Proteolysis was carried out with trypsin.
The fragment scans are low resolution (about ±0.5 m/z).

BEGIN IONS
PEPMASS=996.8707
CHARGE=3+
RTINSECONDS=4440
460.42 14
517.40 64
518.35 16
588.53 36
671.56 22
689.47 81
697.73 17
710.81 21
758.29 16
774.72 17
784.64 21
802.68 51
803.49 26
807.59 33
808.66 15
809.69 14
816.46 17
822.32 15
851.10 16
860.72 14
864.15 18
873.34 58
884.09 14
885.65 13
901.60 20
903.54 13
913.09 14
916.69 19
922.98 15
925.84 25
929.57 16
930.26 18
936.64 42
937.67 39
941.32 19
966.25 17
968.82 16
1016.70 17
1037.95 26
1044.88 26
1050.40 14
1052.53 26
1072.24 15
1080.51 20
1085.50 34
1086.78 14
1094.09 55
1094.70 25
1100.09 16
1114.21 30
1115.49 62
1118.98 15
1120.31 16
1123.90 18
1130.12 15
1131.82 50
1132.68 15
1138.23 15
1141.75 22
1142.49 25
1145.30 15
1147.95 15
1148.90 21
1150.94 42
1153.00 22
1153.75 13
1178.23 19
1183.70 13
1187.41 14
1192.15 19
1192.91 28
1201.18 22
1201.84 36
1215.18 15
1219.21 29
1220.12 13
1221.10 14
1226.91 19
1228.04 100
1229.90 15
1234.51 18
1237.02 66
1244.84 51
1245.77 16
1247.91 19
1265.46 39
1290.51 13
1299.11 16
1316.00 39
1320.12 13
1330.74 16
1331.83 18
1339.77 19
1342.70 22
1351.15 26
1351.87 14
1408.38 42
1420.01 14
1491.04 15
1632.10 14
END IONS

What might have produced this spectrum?
AHGEGGSLVGAPLTGDVLIIDDVITAGTAIR
Estimated probability: 0.99

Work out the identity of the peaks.
460.42 y4; 517.40 y5; 518.35 y5 isotope; 588.53 y6; 671.56 y7-H2O; 689.47 y7; 784.64 y8-H2O; 802.68 y8; 803.49 y8 isotope; 807.59 b18-H2O^2+; 864.15 b19-H2O^2+; 873.34 b19^2+; 901.60 y9; 929.57 b20^2+; 936.64 b11; 1016.70 y10; 1044.88 b22^2+; 1094.09 b23^2+; 1131.82 y11; 1132.68 y11 isotope; 1150.94 b24^2+; 1228.04 b26-H2O^2+; 1237.02 b26^2+; 1244.84 y12; 1245.77 y12 isotope; 1265.46 b27^2+; 1316.00 b28^2+; 1632.10 b18

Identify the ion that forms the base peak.
The peak at m/z 1228.04 belongs to b26-H2O^2+, i.e. the first 26 residues (AHGEGGSLVGAPLTGDVLIIDDVITA), charge 2+ after loss of water.